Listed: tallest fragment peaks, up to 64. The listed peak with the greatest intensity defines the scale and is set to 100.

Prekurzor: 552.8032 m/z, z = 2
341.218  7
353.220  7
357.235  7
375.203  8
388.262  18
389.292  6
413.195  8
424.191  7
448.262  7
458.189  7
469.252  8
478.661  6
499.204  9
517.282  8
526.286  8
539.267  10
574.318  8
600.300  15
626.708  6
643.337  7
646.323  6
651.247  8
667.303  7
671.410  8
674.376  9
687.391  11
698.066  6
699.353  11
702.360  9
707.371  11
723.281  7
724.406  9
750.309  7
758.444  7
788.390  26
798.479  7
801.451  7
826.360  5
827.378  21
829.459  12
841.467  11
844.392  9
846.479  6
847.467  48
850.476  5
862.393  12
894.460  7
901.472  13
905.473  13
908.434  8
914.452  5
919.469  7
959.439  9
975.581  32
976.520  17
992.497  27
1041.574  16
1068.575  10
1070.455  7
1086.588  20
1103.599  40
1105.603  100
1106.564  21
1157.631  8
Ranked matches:
  KAM(ox)AIADALGK, probability 99%
Modifications: oxidation on M3
Theoretical neutral mass: 1103.6009 Da
Mass error: -8.2 ppm
Matched intensity: 15%
Backbone bonds with an ion: 8 of 10
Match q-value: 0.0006
Measured neutral mass: 1103.592 Da
Marked peaks:
| m/z | ion |
|---|---|
| 388.262 | y4+ |
| 574.318 | y6+ |
| 687.391 | y7+ |
| 699.353 | b7-H2O+ |
| 758.444 | y8+ |
| 788.390 | b8+ |
| 901.472 | b9+ |
| 905.473 | y9+ |
| 976.520 | y10+ |

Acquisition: The sample analysed here came from Homo sapiens. Recorded for this sample: material: esophageal biopsy. The proteins were cleaved with trypsin. The mass spectrometer was timsTOF Pro 2.